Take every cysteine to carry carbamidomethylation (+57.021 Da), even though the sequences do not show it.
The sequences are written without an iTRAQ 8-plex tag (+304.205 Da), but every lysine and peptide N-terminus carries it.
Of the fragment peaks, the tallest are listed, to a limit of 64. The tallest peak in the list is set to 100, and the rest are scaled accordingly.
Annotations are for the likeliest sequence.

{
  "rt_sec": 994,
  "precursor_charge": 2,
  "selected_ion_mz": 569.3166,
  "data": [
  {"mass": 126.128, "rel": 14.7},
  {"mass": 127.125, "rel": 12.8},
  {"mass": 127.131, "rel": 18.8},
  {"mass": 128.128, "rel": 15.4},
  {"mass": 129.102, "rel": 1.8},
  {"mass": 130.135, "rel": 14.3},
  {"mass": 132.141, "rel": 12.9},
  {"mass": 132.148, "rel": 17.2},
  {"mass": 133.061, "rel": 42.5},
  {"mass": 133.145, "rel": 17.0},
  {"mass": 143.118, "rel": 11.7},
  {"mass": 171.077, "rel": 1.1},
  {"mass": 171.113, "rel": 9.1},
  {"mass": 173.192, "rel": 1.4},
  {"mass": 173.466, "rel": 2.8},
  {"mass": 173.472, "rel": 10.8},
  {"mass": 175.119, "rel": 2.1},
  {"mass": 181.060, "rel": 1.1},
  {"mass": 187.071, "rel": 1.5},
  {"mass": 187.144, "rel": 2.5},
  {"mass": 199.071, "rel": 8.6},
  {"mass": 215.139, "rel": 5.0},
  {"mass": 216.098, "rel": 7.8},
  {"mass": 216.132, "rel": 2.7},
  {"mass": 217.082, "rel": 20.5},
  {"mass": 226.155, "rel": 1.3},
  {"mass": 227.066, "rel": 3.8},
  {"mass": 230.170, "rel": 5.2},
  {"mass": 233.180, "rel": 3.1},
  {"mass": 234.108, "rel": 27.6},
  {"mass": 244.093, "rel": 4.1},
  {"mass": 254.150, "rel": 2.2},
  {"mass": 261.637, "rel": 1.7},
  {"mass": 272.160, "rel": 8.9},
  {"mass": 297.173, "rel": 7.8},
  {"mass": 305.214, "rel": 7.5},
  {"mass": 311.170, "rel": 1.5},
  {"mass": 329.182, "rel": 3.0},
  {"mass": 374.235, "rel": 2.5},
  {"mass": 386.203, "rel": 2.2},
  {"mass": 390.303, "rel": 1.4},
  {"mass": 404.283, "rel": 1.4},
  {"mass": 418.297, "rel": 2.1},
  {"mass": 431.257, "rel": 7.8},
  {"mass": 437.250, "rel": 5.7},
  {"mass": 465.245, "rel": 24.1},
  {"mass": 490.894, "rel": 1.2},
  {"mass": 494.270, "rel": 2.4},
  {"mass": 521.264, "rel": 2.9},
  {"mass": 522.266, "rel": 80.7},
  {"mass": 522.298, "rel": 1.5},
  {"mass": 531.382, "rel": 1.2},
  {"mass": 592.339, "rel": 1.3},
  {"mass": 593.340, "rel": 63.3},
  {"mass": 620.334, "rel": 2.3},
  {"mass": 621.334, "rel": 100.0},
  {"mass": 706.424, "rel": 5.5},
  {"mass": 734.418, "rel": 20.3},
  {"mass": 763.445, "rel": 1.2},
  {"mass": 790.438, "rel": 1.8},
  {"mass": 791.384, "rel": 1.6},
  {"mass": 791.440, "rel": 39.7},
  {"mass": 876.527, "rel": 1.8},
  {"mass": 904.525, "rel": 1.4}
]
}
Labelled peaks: y1 133.061 | int(IG-CO) 143.118 | int(IG) 171.113 | int(LT-CO) 187.144 | int(LT) 215.139 | y2-H2O 216.098 | y2-NH3 217.082 | y2 234.108 | int(GLT-H2O) 254.150 | int(GLT) 272.160 | tag ion 305.214 | y3-H2O 329.182 | y4-H2O 386.203 | a1 437.250 | b1 465.245 | a2 494.270 | b2 522.266 | a3 593.340 | b3 621.334 | a4 706.424 | b4 734.418 | a5 763.445 | b5 791.440 | a6 876.527 | b6 904.525
Top candidate: CGVIGLTN
ID confidence: 99%
Other possibilities: none close
Calculated mass: 1136.6166 Da
Matched intensity: 70%
Source protein: Superoxide dismutase [Cu-Zn] (SOD1, P00445)
Protein positions: 147-154
Organism: Saccharomyces cerevisiae
Measured neutral mass: 1136.619 Da
Specificity: one end was not made by the enzyme

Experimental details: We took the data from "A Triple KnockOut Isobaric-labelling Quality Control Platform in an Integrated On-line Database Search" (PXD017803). The sample was obtained from Saccharomyces cerevisiae. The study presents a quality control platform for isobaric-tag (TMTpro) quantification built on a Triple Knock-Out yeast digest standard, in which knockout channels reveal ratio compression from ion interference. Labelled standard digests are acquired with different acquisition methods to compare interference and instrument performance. Protease used: trypsin. Fragmentation by HCD.